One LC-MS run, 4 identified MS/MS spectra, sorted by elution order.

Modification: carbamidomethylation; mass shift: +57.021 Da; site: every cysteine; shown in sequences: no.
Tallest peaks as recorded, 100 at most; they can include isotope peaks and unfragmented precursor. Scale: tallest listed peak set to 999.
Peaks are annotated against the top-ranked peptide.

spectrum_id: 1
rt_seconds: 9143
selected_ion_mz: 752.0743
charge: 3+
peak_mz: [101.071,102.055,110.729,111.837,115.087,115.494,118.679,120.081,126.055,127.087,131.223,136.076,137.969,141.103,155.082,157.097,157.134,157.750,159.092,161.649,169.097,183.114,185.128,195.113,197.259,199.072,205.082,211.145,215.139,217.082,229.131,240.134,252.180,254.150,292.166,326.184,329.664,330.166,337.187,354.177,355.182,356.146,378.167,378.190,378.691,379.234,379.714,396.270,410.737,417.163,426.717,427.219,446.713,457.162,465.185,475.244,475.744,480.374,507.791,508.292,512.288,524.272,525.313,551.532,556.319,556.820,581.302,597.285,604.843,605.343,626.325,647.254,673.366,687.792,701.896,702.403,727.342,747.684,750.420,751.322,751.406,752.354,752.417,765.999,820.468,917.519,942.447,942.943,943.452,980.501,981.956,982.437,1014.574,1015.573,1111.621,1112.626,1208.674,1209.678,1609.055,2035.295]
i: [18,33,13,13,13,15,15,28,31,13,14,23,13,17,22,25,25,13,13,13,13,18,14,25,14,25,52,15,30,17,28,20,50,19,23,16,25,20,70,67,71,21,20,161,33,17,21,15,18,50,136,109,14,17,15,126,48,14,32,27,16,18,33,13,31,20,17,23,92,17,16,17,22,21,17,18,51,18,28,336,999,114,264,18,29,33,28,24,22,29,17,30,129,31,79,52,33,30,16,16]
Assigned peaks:
y8	820.468
y8^2	410.737
y9	917.519
y10	1014.574
y10^2	507.791
y11	1111.621
y11^2	556.319
y12	1208.674
y12^2	604.843
y14^2	701.896
y15^2	750.420
y5-NH3	512.288
int PPP	292.166
y10^2 iso1	508.292
y11^2 iso1	556.820
y12^2 iso1	605.343
y14^2 iso1	702.403
y10 iso1	1015.573
y11 iso1	1112.626
y12 iso1	1209.678
Best hit: DPGPPPPPPPPPPPPPPPGLSPR
Confidence in the match: probable, 90%
Not ruled out: none in contention

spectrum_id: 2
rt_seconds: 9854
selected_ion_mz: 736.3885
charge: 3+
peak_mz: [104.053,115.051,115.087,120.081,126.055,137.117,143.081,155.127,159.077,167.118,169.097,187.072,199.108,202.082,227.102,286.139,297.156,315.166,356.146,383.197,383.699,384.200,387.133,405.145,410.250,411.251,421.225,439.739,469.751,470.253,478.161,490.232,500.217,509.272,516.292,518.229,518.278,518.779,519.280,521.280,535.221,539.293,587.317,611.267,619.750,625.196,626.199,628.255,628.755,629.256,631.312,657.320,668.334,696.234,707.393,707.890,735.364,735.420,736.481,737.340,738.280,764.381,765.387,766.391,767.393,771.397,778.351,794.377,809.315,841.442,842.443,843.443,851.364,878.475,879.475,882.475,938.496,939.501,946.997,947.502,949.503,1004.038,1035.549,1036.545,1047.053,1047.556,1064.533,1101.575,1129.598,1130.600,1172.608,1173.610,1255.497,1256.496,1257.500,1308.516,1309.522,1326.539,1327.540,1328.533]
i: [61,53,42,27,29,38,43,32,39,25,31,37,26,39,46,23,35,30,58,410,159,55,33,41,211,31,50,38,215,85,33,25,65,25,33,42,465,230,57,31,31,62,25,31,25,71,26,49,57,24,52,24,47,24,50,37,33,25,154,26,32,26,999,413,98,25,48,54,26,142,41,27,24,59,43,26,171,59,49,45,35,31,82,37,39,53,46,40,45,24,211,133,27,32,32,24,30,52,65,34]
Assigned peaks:
y7	841.442
y7^2	421.225
y8	938.496
y8^2	469.751
y9	1035.549
y9^2	518.278
y13^2	707.393
y16^2	882.475
y17^2	946.997
y19^2	1047.053
b1	115.051
b2	202.082
b3	315.166
b6	657.320
b7	794.377
b10	1101.575
b11	1172.608
y9-H2O^2	509.272
b3-H2O	297.156
y8^2 iso1	470.253
y9^2 iso1	518.779
y9^2 iso2	519.280
y13^2 iso1	707.890
y7 iso1	842.443
y7 iso2	843.443
y8 iso1	939.501
y17^2 iso1	947.502
y9 iso1	1036.545
y19^2 iso1	1047.556
b11 iso1	1173.610
Best hit: (+43.01)-ASLENVHPPIAPPPTEIPER
Confidence in the match: confident, 99%
Not ruled out: none in contention

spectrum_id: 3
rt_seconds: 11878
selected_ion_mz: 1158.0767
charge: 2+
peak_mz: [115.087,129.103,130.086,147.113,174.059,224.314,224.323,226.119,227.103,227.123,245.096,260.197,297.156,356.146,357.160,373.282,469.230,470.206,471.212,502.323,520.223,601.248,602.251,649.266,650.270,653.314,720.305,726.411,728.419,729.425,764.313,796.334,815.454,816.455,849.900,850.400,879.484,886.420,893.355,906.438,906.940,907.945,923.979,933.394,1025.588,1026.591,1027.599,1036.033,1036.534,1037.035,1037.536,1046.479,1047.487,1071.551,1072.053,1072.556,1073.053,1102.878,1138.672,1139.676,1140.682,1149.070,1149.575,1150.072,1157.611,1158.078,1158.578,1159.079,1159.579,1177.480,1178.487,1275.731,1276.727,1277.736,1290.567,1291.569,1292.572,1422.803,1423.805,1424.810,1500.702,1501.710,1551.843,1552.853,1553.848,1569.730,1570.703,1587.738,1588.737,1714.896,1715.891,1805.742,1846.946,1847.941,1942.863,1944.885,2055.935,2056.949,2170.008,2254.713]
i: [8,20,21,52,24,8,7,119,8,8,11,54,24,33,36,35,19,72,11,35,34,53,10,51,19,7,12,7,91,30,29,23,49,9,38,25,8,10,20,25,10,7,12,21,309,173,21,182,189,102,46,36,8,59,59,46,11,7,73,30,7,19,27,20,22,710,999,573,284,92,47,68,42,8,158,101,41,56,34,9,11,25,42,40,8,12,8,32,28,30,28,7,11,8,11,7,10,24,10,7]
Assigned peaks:
y1	147.113
y2	260.197
y3	373.282
y4	502.323
y6	728.419
y7	815.454
y9	1025.588
y10	1138.672
y11	1275.731
y12	1422.803
y13	1551.843
y14	1714.896
y17^2	1036.033
y18^2	1071.551
b1	174.059
b2	245.096
b4	470.206
b5	601.248
b6	764.313
b7	893.355
b9	1177.480
b10	1290.567
b12	1500.702
b13	1587.738
b16	1942.863
y1-H2O	129.103
y1-NH3	130.086
b13-H2O	1569.730
b13-NH3	1570.703
precursor-H2O^2	1149.070
precursor^2	1158.078
int PQ	226.119
int PE	227.103
int APQ	297.156
int PEE	356.146
int PQM	357.160
int PEEL	469.230
int PQMY	520.223
int PQMYE	649.266
int PLSPEE	653.314
int PQMYEF	796.334
int PQ iso1	227.123
b4 iso1	471.212
b5 iso1	602.251
int PQMYE iso1	650.270
y6 iso1	729.425
y7 iso1	816.455
y9 iso1	1026.591
y9 iso2	1027.599
y17^2 iso1	1036.534
y17^2 iso2	1037.035
y17^2 iso3	1037.536
y18^2 iso1	1072.053
y18^2 iso2	1072.556
y18^2 iso3	1073.053
y10 iso1	1139.676
y10 iso2	1140.682
precursor-H2O^2 iso1	1149.575
precursor-H2O^2 iso2	1150.072
precursor^2 iso1	1158.578
precursor^2 iso2	1159.079
precursor^2 iso3	1159.579
b9 iso1	1178.487
y11 iso1	1276.727
y11 iso2	1277.736
b10 iso1	1291.569
b10 iso2	1292.572
y12 iso1	1423.805
y12 iso2	1424.810
y13 iso1	1552.853
y13 iso2	1553.848
b13 iso1	1588.737
y14 iso1	1715.891
Best hit: (+42.01)-MAPQMYEFHLPLSPEELLK
Confidence in the match: confident, 99%
Not ruled out: none in contention

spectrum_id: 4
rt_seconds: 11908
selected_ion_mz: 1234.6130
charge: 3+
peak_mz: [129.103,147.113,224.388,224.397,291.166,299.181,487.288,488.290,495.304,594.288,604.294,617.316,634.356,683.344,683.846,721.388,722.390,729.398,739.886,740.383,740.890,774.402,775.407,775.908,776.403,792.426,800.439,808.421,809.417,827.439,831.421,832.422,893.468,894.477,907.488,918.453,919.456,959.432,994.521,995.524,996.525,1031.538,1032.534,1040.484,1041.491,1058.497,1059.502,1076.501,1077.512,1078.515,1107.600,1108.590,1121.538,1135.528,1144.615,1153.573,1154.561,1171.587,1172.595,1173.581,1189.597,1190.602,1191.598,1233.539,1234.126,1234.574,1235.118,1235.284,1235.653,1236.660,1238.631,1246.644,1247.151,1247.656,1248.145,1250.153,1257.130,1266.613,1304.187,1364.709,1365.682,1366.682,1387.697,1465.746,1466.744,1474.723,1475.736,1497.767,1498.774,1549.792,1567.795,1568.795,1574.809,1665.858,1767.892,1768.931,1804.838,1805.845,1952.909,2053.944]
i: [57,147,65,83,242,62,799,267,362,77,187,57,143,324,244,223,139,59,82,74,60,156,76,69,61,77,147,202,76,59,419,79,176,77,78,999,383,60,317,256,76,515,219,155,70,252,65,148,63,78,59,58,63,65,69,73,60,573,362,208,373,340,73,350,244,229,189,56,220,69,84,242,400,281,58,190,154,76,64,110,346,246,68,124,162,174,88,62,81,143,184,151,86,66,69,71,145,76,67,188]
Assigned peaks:
y1	147.113
y5	604.294
y7	774.402
y8	831.421
y9	918.453
y10	1031.538
y11	1144.615
y13	1387.697
y14	1474.723
y18	1952.909
y19	2053.944
b11	1266.613
b12	1365.682
b14	1549.792
y1-H2O	129.103
b10-NH3	1121.538
y7 iso1	775.407
y7 iso2	776.403
y8 iso1	832.422
y9 iso1	919.456
y10 iso1	1032.534
b12 iso1	1366.682
y14 iso1	1475.736
Best hit: AAIQTFQNTYQVLAVTFN(+0.98)DTSDQIISGGIDNDIK
Confidence in the match: probable, 95%
Not ruled out: none in contention

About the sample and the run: Origin (species): Homo sapiens. Proteins were proteolysed with trypsin. Method used for fragmentation: HCD.